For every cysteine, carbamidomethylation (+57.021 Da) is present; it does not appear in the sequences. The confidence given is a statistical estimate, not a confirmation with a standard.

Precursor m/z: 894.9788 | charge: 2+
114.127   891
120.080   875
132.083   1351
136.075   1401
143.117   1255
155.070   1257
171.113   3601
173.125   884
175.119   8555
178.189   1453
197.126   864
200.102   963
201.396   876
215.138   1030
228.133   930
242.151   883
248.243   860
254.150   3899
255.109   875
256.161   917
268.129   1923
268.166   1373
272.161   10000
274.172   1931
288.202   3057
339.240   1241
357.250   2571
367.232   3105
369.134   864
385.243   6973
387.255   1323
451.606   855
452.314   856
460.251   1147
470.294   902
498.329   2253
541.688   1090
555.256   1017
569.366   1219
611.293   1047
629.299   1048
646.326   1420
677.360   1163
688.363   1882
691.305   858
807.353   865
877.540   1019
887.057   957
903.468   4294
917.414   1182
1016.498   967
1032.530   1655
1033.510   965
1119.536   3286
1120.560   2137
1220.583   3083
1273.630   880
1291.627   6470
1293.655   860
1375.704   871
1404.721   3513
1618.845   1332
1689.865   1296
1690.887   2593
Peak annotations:
175.119,y1 +R
460.251,y4 +GLD
646.326,y5 +W
903.468,y8 +GSL
1119.536,y10 +SE
1220.583,y11 +T
1291.627,y12 +A
1404.721,y13 +I
1618.845,y15 +TI
1689.865,y16 +A
171.113,b2 +[Dimethyl]-AA
272.161,b3 +T
385.243,b4 +I
498.329,b5 +I
569.366,b6 +A
629.299,y5-NH3
254.150,b3-H2O
367.232,b4-H2O
143.117,a2
357.250,a4
197.126,int TI-H2O
215.138,int TI
Assignment: [Dimethyl]-AATIIATSEGSLWGLDR
Match probability: 0.90
Other contenders: n/a
PTMs: dimethylation on the N-terminus; Error: +0.7 ppm; Explained intensity: 59%; Cleavages seen: 11 of 16; From protein: cAMP-dependent protein kinase type II-alpha regulatory subunit (Prkar2a, P12367); Position in protein: 215-231; Organism: Mus musculus; Measured neutral mass: 1787.943 Da; Residues the ladder does not order: S8-E9, G10-L12, G14-D16

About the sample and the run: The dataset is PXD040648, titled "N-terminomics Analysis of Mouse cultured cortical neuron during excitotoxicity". The biological material was derived from Mus musculus. The study asks which neuronal proteins are proteolytically processed during glutamate-induced excitotoxicity, using N-terminomics (TAILS) on cultured mouse cortical neurons. Untreated neurons and neurons treated with 100 µM glutamate, with or without 20 µM calpeptin, for 30 or 240 min were differentially dimethyl-labelled and combined 1:1, in three biological replicates. These runs appear to be fractions of a calpeptin plus glutamate, 240 min, replicate 3 mix. RIPA lysates, acetone precipitation, reduction/alkylation, light/heavy formaldehyde dimethylation, 1:1 mixing, trypsin digestion, polyglycerol-aldehyde negative selection of N-terminal peptides (TAILS), SDB-RPS desalting, fractionation, LC-MS/MS on LTQ-Orbitrap. Recorded for this sample: strain: C57BL/6; material: primary cortical neurons (embryonic, 7 days in vitro); medium: neurobasal medium with B27; extract: N-terminal peptide enrichment (TAILS); fraction: fraction 1. Cleavage enzyme: trypsin. Instrument: LTQ Orbitrap; fragmentation: HCD.